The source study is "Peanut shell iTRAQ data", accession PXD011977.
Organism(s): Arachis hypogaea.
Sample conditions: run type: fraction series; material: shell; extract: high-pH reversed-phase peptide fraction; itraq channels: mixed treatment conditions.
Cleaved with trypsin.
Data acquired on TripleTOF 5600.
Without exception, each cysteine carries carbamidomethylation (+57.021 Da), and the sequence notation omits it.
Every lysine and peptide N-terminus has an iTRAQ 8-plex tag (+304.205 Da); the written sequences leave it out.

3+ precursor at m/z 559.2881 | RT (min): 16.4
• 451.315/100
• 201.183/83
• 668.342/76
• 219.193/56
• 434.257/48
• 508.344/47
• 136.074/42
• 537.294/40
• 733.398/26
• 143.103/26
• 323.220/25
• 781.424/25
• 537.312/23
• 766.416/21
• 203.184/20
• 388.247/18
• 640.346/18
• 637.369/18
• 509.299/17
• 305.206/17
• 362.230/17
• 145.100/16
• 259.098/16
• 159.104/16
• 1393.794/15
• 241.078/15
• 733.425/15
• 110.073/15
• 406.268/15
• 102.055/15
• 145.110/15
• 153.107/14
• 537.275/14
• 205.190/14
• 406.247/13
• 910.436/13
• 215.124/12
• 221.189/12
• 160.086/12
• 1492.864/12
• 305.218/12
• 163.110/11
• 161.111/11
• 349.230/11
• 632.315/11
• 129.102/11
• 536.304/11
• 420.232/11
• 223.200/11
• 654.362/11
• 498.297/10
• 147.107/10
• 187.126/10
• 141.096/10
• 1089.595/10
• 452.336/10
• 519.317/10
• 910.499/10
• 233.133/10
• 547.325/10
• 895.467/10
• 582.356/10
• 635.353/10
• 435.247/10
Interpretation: TMMLEEEGK
Confidence in the match: 0.99
Runners-up: none close
Modified residues: only the fixed ones; Molecular formula: C57[13C]14H122N16[15N]2O23S2; Calculated mass: 1674.8782 Da; Error: -21.3 ppm; Intensity explained: 30%; Observed mass: 1674.842 Da
Explained peaks:
  102.055 E immonium
  406.268 b1
  451.315 y1
  508.344 y2
  509.299 a2
  537.294 b2
  640.346 a3
  668.342 b3
  766.416 y4
  781.424 b4
  895.467 y5